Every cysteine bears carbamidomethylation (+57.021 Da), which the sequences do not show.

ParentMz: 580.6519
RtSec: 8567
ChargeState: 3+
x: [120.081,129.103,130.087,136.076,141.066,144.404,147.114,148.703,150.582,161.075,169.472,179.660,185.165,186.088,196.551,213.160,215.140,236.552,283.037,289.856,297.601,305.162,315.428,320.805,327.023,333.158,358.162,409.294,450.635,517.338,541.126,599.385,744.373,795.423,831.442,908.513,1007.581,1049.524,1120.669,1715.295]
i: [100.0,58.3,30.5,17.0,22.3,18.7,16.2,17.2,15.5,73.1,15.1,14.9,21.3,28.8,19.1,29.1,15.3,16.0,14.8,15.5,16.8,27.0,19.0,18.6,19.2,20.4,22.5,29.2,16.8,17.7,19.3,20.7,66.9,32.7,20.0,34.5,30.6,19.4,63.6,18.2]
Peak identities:
147.114 → y1 +K
517.338 → y4 +ELK
795.423 → y6 +YD
908.513 → y7 +L
1007.581 → y8 +V
1120.669 → y9 +L
129.103 → y1-H2O
130.087 → y1-NH3
161.075 → a2
186.088 → internal-GGA
333.158 → internal-GGAF
358.162 → internal-DEL
120.081 → immonium F
136.076 → immonium Y
Ranked matches:
- GMGGAFVLVLYDELKK (90%)
Molecular formula: C81H130N18O22S
Monoisotopic mass: 1738.9328 Da
Precursor mass error: +0.6 ppm
Intensity explained: 50%
Observed mass: 1738.934 Da

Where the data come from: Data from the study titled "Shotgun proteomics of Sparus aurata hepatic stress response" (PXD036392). The sample was obtained from Sparus aurata. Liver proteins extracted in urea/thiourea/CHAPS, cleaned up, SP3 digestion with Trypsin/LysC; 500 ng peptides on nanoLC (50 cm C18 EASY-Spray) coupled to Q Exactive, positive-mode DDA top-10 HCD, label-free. Recorded for this sample: material: liver; trial: overcrowding; time: 54 days. Proteins were proteolysed with trypsin. Measurements were performed with Q Exactive as the instrument.